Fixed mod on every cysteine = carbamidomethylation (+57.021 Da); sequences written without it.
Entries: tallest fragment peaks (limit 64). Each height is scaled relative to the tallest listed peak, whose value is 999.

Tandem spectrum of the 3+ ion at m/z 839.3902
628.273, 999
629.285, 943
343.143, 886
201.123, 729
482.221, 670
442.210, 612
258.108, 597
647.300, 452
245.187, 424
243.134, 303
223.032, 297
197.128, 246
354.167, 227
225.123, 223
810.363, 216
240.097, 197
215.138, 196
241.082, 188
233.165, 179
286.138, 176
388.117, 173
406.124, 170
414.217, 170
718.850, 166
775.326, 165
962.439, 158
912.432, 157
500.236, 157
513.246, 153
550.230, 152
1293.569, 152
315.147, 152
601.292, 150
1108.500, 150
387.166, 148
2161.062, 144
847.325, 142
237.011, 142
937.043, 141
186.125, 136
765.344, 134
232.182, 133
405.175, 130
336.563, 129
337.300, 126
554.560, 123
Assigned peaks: y2 +LI 245.187, b2 +EI 243.134, b4 +EQ 500.236, b5 +F 647.300, b6 +Y 810.363, b2-H2O 225.123, b3-H2O 354.167, b4-H2O 482.221, b5-H2O 629.285, b9-H2O 1108.500, a2 215.138, internal-VAD 286.138, internal-PMN 343.143, internal-EQF-H2O 387.166, internal-EQF 405.175, internal-PMNV 442.210, internal-PMNVA 513.246, internal-PMNVAD 628.273
Best match: EIEQFYSTQIEEM(ox)PMNVADLI (50%); EIEQFYSTQIEEMPM(ox)NVADLI (40%)
Species: Verticillium dahliae
Neutral mass: 2515.149 Da

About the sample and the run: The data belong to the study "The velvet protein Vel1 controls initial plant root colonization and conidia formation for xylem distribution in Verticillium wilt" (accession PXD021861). The origin of the sample is Verticillium dahliae JR2. The sample: strain: JR2; material: mycelium; medium: potato dextrose medium; time: 72 h growth; extract: GFP-Trap affinity pull-down. The digesting enzyme was trypsin. Instrument = Q Exactive HF. The peak lists were processed by MaxQuant, which moves fragments of known charge to their 1+ m/z.